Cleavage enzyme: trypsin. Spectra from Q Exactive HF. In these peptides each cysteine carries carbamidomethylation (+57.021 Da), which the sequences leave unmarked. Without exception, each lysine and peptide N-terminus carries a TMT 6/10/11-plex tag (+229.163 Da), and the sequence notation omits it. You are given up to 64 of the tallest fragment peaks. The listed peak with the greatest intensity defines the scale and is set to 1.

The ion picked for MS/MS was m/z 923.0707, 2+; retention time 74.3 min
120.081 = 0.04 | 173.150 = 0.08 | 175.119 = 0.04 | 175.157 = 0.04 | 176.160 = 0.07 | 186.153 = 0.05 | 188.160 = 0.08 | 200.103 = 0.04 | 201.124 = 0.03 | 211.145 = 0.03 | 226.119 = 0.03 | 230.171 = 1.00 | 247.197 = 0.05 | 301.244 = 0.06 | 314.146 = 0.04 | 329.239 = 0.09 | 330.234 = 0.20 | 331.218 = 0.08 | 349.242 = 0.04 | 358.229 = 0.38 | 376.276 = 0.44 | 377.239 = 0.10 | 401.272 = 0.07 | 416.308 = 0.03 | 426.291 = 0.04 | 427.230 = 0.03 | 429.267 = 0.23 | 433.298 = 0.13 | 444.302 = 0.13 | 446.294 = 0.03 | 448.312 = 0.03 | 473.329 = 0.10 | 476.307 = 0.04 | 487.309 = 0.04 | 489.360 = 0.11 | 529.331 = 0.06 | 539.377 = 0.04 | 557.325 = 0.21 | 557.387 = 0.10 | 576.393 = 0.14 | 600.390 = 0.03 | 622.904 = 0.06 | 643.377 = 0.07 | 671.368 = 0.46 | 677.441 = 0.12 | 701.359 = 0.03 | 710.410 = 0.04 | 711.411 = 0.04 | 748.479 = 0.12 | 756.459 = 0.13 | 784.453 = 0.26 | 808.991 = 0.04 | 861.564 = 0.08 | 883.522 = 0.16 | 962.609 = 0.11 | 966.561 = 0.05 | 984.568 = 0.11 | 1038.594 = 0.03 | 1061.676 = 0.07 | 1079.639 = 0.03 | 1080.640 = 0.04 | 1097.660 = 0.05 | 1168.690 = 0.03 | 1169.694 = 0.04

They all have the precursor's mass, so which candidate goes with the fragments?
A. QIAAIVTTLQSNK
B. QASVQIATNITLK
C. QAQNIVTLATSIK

Option: C; peptide: QAQNIVTLATSIK. Matches (b and y ions) = 2 for A, 4 for B and 17 for C.

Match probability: 99%
What each peak is:
mz,ion
200.103,int AQ
201.124,int VT
230.171,tag ion
314.146,int AQN
330.234,a1
358.229,b1
376.276,y1
401.272,a2
427.230,int AQNI
429.267,b2
489.360,y2
529.331,a3
557.325,b3
576.393,y3
643.377,a4
671.368,b4
677.441,y4
748.479,y5
756.459,a5
784.453,b5
861.564,y6
883.522,b6
962.609,y7
966.561,b7-H2O
984.568,b7
1061.676,y8
1079.639,b8-H2O
1080.640,b8-H2O 13C
1097.660,b8
1168.690,b9
1169.694,b9 13C